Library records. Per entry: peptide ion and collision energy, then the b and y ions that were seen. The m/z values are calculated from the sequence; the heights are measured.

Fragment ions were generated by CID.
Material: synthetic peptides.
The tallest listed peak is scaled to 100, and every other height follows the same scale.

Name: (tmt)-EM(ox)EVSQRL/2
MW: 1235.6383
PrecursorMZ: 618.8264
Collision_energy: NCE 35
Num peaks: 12
359.2128 42 b1
416.2616 8 y3
503.2936 15 y4
506.2482 8 b2
553.2791 81 b7^2
602.3621 100 y5
635.2908 54 b3
731.4046 12 y6
734.3592 62 b4
821.3912 23 b5
878.4400 27 y7
949.4498 23 b6

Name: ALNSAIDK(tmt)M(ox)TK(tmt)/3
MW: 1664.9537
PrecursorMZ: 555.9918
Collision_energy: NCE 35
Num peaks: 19
185.1284 3 b2
299.1714 4 b3
312.6830 1 y3^2
376.2757 23 y1
386.2034 5 b4
457.2405 24 b5
477.3234 34 y2
491.3120 23 y4^2
521.8083 38 b8^2
548.8254 41 y5^2
570.3246 9 b6
595.3260 21 b9^2
605.3675 100 y6^2
624.3588 33 y3
640.8860 16 y7^2
645.8499 10 b10^2
684.4020 27 y8^2
685.3515 10 b7
741.4235 31 y9^2

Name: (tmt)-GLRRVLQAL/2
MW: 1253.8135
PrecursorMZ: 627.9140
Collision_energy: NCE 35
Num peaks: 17
287.1917 7 b1
331.1976 2 y3
356.7426 11 b4^2
400.2757 7 b2
406.2768 7 b5^2
428.2798 2 y7^2
462.8188 20 b6^2
484.8218 2 y8^2
526.8481 100 b7^2
543.3501 2 y5
556.3768 13 b3
562.3667 67 b8^2
699.4512 24 y6
712.4780 9 b4
811.5464 2 b5
855.5523 4 y7
968.6364 2 y8

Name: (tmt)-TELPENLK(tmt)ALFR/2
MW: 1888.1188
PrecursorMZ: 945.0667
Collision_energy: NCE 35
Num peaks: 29
322.1874 2 y2
331.2179 5 b1
435.2714 2 y3
460.2605 46 b2
506.3085 7 y4
545.8503 3 y7^2
573.3445 40 b3
658.8980 15 y9^2
670.3973 3 b4
692.4160 11 b8^2
715.4401 26 y10^2
727.9346 14 b9^2
779.9614 6 y11^2
784.4766 12 b10^2
799.4399 19 b5
858.0108 18 b11^2
863.5665 9 y5
913.4828 33 b6
976.6505 5 y6
1026.5669 5 b7
1090.6935 18 y7
1219.7361 5 y8
1316.7888 100 y9
1383.8248 7 b8
1429.8728 33 y10
1454.8619 4 b9
1558.9154 16 y11
1567.9459 4 b10
1715.0144 13 b11

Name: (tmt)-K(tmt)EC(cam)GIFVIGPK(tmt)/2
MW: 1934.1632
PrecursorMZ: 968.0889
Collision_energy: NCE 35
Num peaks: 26
376.2757 23 y1
473.3285 34 y2
523.8071 3 b5^2
530.3500 89 y3
587.4281 17 b1
597.3413 14 b6^2
643.4340 38 y4
646.8755 13 b7^2
703.4175 6 b8^2
716.4707 17 b2
731.9282 5 b9^2
742.5024 17 y5
780.4547 3 b10^2
876.5013 5 b3
889.5709 49 y6
933.5228 6 b4
1002.6549 2 y7
1046.6069 23 b5
1059.6764 7 y8
1193.6753 30 b6
1219.7070 13 y9
1292.7437 61 b7
1348.7496 11 y10
1405.8278 100 b8
1462.8492 27 b9
1559.9020 2 b10

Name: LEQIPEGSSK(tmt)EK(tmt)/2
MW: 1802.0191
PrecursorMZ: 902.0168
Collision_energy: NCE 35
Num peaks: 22
371.1925 12 b3
376.2757 6 y1
484.2766 3 b4
505.3183 3 y2
547.3345 14 y6^2
581.3293 2 b5
611.8558 2 y7^2
660.3822 100 y8^2
714.3826 1 b11^2
716.9242 19 y9^2
780.9535 11 y10^2
845.4748 5 y11^2
854.4254 2 b8
862.5762 5 y3
949.6083 5 y4
1036.6403 4 y5
1093.6617 11 y6
1222.7043 3 y7
1298.7153 2 b10
1319.7571 76 y8
1427.7579 5 b11
1432.8412 2 y9

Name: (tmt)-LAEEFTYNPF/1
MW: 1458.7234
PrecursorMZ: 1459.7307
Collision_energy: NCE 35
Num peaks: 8
414.2914 2 b2
543.3340 14 b3
672.3766 24 b4
819.4450 24 b5
920.4927 31 b6
1083.5560 29 b7
1197.5989 100 b8
1294.6517 4 b9

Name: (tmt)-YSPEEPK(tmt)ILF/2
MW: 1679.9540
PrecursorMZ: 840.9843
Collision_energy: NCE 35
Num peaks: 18
393.2336 14 b1
480.2656 18 b2
488.3075 1 y6^2
577.3184 2 b3
644.8712 3 y9^2
645.3607 24 b7^2
701.9028 55 b8^2
706.3609 15 b4
749.5123 11 y4
758.4448 100 b9^2
835.4035 5 b5
846.5651 15 y5
932.4563 1 b6
975.6076 8 y6
1104.6503 2 y7
1201.7030 22 y8
1288.7350 14 y9
1289.7142 10 b7